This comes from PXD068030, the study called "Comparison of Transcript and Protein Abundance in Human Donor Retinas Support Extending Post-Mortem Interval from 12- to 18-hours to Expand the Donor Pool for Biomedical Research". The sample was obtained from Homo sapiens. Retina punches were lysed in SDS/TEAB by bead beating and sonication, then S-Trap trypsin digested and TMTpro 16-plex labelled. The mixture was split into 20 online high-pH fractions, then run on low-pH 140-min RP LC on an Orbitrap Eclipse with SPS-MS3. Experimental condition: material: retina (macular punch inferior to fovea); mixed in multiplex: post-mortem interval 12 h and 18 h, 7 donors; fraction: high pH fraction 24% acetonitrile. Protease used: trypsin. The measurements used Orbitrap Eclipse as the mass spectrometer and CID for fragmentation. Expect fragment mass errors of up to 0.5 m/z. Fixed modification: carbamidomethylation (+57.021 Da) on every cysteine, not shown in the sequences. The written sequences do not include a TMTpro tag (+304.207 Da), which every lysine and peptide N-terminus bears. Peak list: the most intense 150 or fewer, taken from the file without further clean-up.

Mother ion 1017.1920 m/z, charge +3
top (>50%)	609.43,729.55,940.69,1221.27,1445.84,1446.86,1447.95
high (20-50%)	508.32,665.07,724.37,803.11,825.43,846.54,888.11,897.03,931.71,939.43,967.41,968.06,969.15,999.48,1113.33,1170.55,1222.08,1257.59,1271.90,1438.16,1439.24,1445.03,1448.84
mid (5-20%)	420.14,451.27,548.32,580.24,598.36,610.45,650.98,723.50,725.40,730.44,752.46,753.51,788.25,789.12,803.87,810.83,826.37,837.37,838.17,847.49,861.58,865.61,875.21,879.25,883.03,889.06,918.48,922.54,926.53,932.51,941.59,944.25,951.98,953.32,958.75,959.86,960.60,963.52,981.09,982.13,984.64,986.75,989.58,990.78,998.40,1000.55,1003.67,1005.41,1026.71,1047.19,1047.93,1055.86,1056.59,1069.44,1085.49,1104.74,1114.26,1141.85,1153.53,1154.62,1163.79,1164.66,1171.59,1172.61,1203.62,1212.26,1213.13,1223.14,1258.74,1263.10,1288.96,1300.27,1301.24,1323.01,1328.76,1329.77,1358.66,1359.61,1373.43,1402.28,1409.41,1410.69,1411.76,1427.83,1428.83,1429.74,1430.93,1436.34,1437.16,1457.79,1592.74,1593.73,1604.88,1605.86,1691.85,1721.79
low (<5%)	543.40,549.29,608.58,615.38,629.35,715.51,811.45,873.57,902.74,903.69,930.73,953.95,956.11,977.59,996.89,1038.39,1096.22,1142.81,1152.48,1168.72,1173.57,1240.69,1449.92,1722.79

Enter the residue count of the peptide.
It has 21 residues.

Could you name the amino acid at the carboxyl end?
K, lysine.

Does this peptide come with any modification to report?
Modifications to report: none.

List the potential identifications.
TKSCSGVEFSTSGSSNTDTGK (confidence 99%)

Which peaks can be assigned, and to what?
  451.27 y1
  508.32 y2
  609.43 y3
  610.45 y3 M+1
  629.35 y10^2+
  665.07 b7^2+
  723.50 y12^2+
  724.37 y4
  725.40 y4 M+1
  729.55 b8^2+
  803.11 b9^2+
  825.43 y5
  826.37 y5 M+1
  837.37 b10-18^2+
  846.54 b10^2+
  888.11 b11-18^2+
  897.03 b11^2+
  939.43 y6
  940.69 b12^2+
  1003.67 b14-18^2+
  1047.19 b15-18^2+
  1085.49 b4
  1113.33 b16^2+
  1153.53 y9-17
  1163.79 b17^2+
  1170.55 y9
  1171.59 y9 M+1
  1212.26 b18-18^2+
  1221.27 b18^2+
  1257.59 y10
  1258.74 y10 M+1
  1271.90 b19^2+
  1300.27 b20^2+
  1328.76 b7
  1329.77 b7 M+1
  1358.66 y11
  1359.61 y11 M+1
  1445.84 y12
  1446.86 y12 M+1
  1457.79 b8
  1592.74 y13
  1593.73 y13 M+1
  1604.88 b9
  1605.86 b9 M+1
  1691.85 b10
  1721.79 y14
  1722.79 y14 M+1

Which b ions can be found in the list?
b4, b7, b8, b9, b10, b11, b12, b16, b17, b18, b19 and b20.

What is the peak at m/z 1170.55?
m/z 1170.55: y9, the last 9 residues (GSSNTDTGK), charge 1+.